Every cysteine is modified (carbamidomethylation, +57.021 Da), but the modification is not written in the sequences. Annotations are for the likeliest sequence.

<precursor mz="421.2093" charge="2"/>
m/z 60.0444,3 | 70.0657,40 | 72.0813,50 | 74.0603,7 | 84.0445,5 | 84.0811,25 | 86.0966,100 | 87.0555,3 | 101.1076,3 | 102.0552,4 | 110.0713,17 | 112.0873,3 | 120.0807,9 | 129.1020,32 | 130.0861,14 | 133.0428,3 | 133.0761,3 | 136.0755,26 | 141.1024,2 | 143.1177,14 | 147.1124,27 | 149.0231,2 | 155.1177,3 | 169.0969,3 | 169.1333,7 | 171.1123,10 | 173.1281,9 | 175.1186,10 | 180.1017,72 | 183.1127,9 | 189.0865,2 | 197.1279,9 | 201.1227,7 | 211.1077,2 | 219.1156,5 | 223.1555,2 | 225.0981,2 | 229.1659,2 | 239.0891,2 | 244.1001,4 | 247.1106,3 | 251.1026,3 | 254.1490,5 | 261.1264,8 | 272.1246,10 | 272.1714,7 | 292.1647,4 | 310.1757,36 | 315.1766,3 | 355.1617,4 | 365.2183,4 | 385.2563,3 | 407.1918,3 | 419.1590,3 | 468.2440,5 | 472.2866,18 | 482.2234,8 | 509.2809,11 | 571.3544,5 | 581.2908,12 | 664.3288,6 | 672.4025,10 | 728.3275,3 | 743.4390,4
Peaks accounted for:
y1 +K: 147.1124
y2 +Y: 310.1757
y4 +GD: 482.2234
y5 +V: 581.2908
y6 +M[Oxidation]: 728.3275
b2 +LM[Oxidation]: 261.1264
y1-H2O: 129.1020
y1-NH3: 130.0861
y2-H2O: 292.1647
y3-H2O: 407.1918
y6-CH4SO: 664.3288
b2-CH4SO: 197.1279
b5-CH4SO: 468.2440
int(VGD): 272.1246
int(M[Oxidation]VGD): 419.1590
V immonium: 72.0813
K-NH3 immonium: 84.0811
L/I immonium: 86.0966
K immonium: 101.1076
Y immonium: 136.0755
Top candidate: LM[Oxidation]VGDYK
Confidence: 99%
Close rivals: none
Mods: oxidation on M2 | Molecular formula: C37H60N8O12S | Calculated mass: 840.4051 Da | Precursor error: -1.3 ppm | Bonds covered: 5 of 6 | From protein: Membrane attack complex inhibition factor (G4VAS6) | Protein positions: 54-60 | Precursor neutral mass: 840.404 Da

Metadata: Sample organism: Schistosoma mansoni. Sample conditions: material: male head; time: adult, 45 days after mouse infection; sex: male. Digestion of the proteins employed trypsin.